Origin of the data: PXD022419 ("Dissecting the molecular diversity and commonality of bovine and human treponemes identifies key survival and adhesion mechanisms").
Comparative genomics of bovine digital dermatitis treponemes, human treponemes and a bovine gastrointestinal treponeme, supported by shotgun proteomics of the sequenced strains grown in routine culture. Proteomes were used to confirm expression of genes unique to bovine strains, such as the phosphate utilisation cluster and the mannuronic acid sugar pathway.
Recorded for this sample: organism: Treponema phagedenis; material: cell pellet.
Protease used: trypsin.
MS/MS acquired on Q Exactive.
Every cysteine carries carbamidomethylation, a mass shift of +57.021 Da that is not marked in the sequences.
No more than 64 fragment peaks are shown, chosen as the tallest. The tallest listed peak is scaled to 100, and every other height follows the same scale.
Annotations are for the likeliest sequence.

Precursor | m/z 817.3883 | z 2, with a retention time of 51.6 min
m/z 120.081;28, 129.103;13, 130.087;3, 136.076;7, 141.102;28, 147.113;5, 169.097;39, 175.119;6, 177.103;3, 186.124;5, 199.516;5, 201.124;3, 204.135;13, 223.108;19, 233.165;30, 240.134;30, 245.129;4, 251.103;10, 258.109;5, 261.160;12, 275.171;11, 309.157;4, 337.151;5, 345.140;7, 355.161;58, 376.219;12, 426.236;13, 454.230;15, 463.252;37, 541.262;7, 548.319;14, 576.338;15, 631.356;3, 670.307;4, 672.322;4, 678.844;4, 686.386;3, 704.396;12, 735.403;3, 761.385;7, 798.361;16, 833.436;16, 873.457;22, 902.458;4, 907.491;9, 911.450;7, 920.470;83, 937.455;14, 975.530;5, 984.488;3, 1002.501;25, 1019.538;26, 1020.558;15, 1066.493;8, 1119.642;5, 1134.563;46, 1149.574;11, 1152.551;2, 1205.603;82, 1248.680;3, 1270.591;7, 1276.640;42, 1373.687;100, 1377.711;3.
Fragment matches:
immonium F: 120.081
y9-CH4SO: 1002.501
y8-CH4SO: 873.457
a2: 223.108
y8: 937.455
y4: 548.319
y10-CH4SO: 1149.574
b2: 251.103
y9: 1066.493
y11: 1270.591
immonium Y: 136.076
y1: 175.119
y5-CH4SO: 631.356
ID: SYIGFEGGQM[+15.9949]PLYR (strong, 90%)
Calculated monoisotopic mass: 1632.7606 Da
Mass error: +0.9 ppm
Explained intensity: 16%
Backbone bonds with an ion: 6 of 13
From protein: Large ribosomal subunit protein uL15 (rplO, A0A0B7GXM8)
Position in protein: 46-59
Precursor neutral mass: 1632.762 Da
Apparently also in the isolation window: IFPAADVSEQISTAGK/2 at m/z 817.43, with y1 147.113, y2 204.135, b2 261.160, y3 275.171, y4 376.219, y5 463.252, y6 576.338, y7 704.396, y8 833.436, y9 920.470, y10 1019.538, y11 1134.563, y12 1205.603, y13 1276.640, y14 1373.687